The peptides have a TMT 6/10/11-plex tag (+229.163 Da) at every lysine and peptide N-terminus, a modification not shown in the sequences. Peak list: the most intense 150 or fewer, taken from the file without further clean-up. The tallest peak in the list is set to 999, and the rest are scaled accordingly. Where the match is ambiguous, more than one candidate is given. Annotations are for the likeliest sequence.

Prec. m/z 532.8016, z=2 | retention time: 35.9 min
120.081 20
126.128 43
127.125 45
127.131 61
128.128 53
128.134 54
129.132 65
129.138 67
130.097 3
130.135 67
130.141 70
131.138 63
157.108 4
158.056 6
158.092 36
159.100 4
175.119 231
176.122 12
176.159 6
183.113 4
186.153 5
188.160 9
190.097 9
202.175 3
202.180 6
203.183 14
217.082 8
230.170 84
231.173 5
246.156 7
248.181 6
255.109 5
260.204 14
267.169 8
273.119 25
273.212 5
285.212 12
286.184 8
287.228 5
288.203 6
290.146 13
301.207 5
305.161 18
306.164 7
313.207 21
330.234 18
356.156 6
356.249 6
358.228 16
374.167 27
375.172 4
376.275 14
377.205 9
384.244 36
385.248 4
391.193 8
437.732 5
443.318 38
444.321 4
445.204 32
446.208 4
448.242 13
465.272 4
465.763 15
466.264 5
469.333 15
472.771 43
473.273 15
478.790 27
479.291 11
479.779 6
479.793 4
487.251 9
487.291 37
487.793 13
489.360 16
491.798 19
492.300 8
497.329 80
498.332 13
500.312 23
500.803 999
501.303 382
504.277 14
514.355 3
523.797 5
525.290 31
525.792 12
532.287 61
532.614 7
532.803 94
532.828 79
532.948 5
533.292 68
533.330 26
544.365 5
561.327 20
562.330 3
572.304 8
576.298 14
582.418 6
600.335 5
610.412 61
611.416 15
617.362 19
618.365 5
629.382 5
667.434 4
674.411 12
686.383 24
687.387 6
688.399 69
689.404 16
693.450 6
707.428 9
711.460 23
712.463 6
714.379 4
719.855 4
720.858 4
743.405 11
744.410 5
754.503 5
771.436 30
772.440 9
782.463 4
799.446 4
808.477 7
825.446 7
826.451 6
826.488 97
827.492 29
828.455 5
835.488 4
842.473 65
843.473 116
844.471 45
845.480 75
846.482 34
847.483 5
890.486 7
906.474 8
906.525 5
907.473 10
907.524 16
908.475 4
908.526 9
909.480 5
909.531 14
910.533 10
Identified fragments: 175.119 is y1 | 290.146 is y2 | 391.193 is y3 | 504.277 is y4 | 617.362 is y5 | 688.399 is y6 | 377.205 is b1 | 448.242 is b2 | 561.327 is b3 | 674.411 is b4 | 890.486 is b6 | 157.108 is y1-H2O | 158.092 is y1-NH3 | 273.119 is y2-NH3 | 374.167 is y3-NH3 | 487.251 is y4-NH3 | 600.335 is y5-NH3 | 384.244 is b2-CH4SO | 497.329 is b3-CH4SO | 610.412 is b4-CH4SO | 711.460 is b5-CH4SO | 826.488 is b6-CH4SO | 500.803 is prec-CH4SO++ | 523.797 is prec-H2O++ | 532.803 is prec++ | 230.170 is intact tag | 126.128 is reporter ion | 127.125 is reporter ion | 127.131 is reporter ion | 128.128 is reporter ion | 128.134 is reporter ion | 129.132 is reporter ion | 129.138 is reporter ion | 130.135 is reporter ion | 130.141 is reporter ion | 131.138 is reporter ion | 176.122 is y1 iso1 | 231.173 is intact tag iso1 | 375.172 is y3-NH3 iso1 | 385.248 is b2-CH4SO iso1 | 498.332 is b3-CH4SO iso1 | 501.303 is prec-CH4SO++ iso1 | 562.330 is b3 iso1 | 611.416 is b4-CH4SO iso1 | 618.365 is y5 iso1 | 689.404 is y6 iso1 | 712.463 is b5-CH4SO iso1 | 827.492 is b6-CH4SO iso1
Best hit: M(+15.99)AILTDR
Certainty: 99%
PTMs: oxidation on M1
Molecular formula: C42[13C]4H82N11[15N]O14S
Monoisotopic mass: 1063.5899 Da
Precursor mass error: -1.1 ppm
Explained intensity: 67%
Bonds covered: 6 of 6
Neutral mass: 1063.589 Da

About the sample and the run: Material from Drosophila melanogaster was analysed. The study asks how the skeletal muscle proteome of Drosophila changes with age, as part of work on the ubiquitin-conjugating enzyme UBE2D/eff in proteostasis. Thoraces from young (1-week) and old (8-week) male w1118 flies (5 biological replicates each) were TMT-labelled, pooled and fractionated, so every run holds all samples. Conditions of this sample: run type: fraction series; strain: w1118; material: thorax (skeletal muscle), male; mixed conditions: age 1 week and 8 weeks; fraction: 1. Digested with trypsin. Mass spectrometer: Orbitrap Fusion. Fragmentation method: HCD.